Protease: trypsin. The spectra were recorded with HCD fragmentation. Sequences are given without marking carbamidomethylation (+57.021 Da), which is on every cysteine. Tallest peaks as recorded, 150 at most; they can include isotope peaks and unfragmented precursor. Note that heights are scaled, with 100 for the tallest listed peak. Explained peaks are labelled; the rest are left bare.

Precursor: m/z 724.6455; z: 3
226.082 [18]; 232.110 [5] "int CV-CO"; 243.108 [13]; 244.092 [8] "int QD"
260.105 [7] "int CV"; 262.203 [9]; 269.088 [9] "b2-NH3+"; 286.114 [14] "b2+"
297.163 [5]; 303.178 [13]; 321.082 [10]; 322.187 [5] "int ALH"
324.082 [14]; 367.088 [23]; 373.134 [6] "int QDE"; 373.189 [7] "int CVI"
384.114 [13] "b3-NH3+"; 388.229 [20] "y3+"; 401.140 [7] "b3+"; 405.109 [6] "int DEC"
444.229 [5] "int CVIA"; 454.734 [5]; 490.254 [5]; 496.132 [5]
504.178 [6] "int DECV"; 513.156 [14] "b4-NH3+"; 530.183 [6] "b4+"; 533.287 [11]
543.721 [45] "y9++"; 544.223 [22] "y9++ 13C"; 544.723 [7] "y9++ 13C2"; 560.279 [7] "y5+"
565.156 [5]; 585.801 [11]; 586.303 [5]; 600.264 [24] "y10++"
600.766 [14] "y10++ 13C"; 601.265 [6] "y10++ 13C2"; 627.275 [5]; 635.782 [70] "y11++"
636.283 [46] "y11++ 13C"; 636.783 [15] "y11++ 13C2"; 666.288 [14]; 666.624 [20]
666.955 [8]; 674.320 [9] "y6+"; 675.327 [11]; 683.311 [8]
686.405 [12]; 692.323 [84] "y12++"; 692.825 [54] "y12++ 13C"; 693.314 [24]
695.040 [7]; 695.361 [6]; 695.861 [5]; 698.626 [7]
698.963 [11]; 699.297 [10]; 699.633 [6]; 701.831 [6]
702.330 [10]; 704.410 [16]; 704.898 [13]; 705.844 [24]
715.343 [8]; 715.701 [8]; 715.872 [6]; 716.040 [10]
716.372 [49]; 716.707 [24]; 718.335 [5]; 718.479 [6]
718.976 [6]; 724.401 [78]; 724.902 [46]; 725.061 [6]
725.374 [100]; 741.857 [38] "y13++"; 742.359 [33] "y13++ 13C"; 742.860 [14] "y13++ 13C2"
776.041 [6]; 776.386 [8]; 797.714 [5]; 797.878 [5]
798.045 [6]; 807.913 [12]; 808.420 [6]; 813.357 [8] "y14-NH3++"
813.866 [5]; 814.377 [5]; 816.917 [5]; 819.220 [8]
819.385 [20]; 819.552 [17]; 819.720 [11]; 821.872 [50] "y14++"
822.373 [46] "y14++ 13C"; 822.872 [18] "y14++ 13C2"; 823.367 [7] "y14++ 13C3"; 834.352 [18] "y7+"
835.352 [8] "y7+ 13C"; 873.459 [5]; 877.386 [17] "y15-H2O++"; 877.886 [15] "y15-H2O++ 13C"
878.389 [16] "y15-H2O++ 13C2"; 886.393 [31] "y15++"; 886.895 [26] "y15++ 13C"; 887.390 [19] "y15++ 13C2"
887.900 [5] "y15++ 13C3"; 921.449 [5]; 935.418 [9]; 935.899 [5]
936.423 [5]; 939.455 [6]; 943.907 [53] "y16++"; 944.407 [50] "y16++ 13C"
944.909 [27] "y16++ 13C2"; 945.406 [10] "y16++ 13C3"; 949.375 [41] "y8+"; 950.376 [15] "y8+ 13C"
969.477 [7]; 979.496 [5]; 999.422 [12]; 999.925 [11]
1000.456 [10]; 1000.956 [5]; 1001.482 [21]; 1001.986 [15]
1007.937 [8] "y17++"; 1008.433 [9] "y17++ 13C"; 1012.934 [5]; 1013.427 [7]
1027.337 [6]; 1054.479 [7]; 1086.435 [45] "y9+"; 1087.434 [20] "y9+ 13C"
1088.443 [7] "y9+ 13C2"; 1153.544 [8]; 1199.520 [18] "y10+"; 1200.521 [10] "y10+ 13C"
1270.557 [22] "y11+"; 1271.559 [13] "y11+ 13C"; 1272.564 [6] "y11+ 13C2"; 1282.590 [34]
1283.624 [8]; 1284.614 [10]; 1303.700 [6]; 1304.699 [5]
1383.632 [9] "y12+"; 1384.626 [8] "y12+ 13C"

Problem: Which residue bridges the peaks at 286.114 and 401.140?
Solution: Subtraction gives 115.026, which matches the residue mass of aspartate (D) (115.027).

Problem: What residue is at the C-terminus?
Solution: Arginine (R)

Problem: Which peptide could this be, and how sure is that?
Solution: [Carbamyl]-NQDECVIALHDCNGDVNR
Confidence: 99%
Runners-up: none

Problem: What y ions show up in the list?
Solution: y3, y5, y6, y7, y8, y9, y10, y11, y12, y13, y14, y15, y16 and y17.